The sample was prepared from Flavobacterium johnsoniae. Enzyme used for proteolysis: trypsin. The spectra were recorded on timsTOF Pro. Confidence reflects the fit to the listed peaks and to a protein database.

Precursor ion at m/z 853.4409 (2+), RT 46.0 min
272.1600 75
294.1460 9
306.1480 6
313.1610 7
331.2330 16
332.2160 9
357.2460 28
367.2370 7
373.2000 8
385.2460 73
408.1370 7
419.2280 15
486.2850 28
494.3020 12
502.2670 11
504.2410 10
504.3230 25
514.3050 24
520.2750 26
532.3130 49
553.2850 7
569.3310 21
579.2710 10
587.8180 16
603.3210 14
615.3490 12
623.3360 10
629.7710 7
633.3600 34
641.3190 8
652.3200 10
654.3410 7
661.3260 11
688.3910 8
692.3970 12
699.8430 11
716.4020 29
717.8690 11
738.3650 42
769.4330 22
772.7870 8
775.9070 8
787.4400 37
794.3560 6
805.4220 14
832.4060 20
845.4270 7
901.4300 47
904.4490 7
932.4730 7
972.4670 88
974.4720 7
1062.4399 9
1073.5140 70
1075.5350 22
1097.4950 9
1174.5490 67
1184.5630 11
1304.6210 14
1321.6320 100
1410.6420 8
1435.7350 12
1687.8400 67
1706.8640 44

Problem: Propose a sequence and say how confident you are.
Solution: SAIIFTTAYDEYALK
Conf.: high, 99%

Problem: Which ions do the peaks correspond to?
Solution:
  272.1600 b3
  331.2330 y3
  367.2370 b4-H2O
  385.2460 b4
  408.1370 YDE internal
  494.3020 y4
  514.3050 b5-H2O
  532.3130 b5
  579.2710 y10-NH3++
  615.3490 b6-H2O
  623.3360 y5
  633.3600 b6
  652.3200 y11-H2O++
  661.3260 y11++
  716.4020 b7-H2O
  717.8690 y12++
  738.3650 y6
  787.4400 b8-H2O
  901.4300 y7
  972.4670 y8
  1073.5140 y9
  1174.5490 y10
  1304.6210 y11-NH3
  1321.6320 y11